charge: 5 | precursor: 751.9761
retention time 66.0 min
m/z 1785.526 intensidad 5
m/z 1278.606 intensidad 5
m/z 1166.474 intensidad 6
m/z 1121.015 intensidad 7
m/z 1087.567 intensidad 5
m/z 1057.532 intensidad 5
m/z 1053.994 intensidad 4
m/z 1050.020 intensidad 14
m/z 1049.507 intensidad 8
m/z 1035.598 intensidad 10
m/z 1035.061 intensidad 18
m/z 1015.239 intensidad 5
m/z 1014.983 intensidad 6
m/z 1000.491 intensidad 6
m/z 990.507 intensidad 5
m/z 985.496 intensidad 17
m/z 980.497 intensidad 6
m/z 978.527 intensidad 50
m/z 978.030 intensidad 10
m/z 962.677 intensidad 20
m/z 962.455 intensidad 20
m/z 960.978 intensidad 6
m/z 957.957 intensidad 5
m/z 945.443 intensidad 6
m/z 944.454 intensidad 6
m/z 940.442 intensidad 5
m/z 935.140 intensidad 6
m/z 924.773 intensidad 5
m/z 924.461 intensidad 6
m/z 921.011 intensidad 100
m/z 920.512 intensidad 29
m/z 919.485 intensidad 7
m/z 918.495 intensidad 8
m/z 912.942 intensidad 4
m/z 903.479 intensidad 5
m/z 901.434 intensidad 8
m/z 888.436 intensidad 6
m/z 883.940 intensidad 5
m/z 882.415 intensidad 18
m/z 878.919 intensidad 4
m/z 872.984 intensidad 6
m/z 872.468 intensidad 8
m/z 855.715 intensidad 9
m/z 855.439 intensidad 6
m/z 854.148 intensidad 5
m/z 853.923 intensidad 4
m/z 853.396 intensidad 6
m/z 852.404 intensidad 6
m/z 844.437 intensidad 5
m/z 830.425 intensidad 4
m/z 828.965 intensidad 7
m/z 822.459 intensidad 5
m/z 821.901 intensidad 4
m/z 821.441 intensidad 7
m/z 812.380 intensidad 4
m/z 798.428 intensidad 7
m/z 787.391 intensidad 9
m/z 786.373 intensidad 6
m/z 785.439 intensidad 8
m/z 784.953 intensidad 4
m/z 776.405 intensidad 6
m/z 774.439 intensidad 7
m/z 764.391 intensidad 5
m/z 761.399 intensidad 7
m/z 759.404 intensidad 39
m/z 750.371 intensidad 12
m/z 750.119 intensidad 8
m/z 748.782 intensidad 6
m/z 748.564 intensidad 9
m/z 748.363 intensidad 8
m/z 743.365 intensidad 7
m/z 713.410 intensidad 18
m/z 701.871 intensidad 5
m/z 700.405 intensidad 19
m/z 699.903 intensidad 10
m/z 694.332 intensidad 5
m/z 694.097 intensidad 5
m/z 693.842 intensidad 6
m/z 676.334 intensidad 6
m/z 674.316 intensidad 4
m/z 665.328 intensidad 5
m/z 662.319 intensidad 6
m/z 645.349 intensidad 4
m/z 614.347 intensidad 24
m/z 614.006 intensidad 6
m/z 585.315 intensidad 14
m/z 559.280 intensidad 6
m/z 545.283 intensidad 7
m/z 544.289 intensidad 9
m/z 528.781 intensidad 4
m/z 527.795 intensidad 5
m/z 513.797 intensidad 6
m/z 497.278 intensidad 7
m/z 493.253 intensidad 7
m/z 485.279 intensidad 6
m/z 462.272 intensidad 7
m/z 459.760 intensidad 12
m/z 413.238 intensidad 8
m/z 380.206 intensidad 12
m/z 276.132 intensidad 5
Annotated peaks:
y7 759.404
y7 2+ 380.206
y8 +E 888.436
y9 +P 985.496
y9 2+ 493.253
y10 2+ +A 528.781
y21 2+ 1121.015
y25 3+ 852.404
y26 3+ +F 901.434
b4 585.315
b5 +K 713.410
b7 2+ +PI 462.272
b8 2+ +M 527.795
b12 2+ 701.871
b15 2+ +IGS 830.425
b20 3+ 748.363
b25 3+ 924.461
b15-H2O 2+ 821.441
parent-NH3 5+ 748.564
Candidate peptides:
- REWIKPIMFSGGIGSMEADHISKEAPEPGMEVVK 90%
Chemical formula: C166H263N43O50S3
Mass error: -2.1 ppm
Explained intensity: 20%
Backbone bonds with an ion: 13 of 33

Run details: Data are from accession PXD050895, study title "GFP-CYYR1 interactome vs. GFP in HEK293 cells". This sample is of Homo sapiens origin. Recorded for this sample: strain: HEK293; material: cell lysate; extract: GFP-Trap affinity pull-down. Enzyme: trypsin. Fragmentation by HCD; spectra measured on Q Exactive HF-X.